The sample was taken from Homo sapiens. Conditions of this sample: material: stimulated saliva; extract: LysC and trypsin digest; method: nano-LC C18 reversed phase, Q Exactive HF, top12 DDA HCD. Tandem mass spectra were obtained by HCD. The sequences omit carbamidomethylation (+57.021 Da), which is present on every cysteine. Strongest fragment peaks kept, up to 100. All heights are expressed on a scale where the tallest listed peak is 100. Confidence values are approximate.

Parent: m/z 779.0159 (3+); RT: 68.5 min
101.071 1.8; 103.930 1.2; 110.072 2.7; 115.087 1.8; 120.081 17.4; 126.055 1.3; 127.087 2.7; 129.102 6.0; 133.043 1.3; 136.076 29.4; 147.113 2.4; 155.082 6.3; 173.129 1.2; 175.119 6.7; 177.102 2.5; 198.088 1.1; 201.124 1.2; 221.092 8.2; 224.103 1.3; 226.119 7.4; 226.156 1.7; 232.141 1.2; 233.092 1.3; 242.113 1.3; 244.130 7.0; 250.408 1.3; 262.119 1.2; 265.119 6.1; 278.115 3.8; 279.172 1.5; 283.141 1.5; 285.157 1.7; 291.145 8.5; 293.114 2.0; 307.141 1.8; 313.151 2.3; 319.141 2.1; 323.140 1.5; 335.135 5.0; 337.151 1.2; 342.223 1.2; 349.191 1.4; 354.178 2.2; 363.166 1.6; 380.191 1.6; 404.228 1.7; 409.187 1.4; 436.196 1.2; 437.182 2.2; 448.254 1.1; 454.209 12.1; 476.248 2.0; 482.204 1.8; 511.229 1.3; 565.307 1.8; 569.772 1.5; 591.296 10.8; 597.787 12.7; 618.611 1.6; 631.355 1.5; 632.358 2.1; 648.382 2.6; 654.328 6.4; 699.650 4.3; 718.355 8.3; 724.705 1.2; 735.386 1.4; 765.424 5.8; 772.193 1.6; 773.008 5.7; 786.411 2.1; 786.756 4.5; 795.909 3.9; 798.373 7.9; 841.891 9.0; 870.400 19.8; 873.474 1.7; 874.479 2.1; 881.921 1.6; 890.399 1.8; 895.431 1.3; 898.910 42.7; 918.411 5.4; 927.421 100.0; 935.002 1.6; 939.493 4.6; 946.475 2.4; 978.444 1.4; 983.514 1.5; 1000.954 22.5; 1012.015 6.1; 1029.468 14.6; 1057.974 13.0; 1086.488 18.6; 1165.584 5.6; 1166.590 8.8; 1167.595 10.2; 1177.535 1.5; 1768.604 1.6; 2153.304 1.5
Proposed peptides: {"YGGGFGGGSCQLGGGRGVSTCSTR": "99%"}
Monoisotopic mass: 2334.0230 Da
Cleavages seen: 14 of 23
Organism: Homo sapiens
Neutral mass: 2334.026 Da
Order taken from the database: G13-T20, C21-T23
Annotated peaks: y1 at 175.119, y4^2+ at 262.119, y12^2+ at 597.787, y13^2+ at 654.328, y14^2+ at 718.355, y15^2+ at 798.373, y16^2+ at 841.891, y17^2+ at 870.400, y18^2+ at 898.910, y19^2+ at 927.421, y20^2+ at 1000.954, y21^2+ at 1029.468, y22^2+ at 1057.974, y23^2+ at 1086.488, b2 at 221.092, b3 at 278.115, b4 at 335.135, b5 at 482.204, y12-17 at 1177.535, y18-17^2+ at 890.399, y19-18^2+ at 918.411, a4 at 307.141, a5 at 454.209, prec-18^3+ at 773.008, internal GVS-18 at 226.119, internal GVS at 244.130, internal LGGG at 285.157, internal GGGF at 319.141, immonium Q at 101.071, immonium F at 120.081, immonium C(cam) at 133.043, immonium Y at 136.076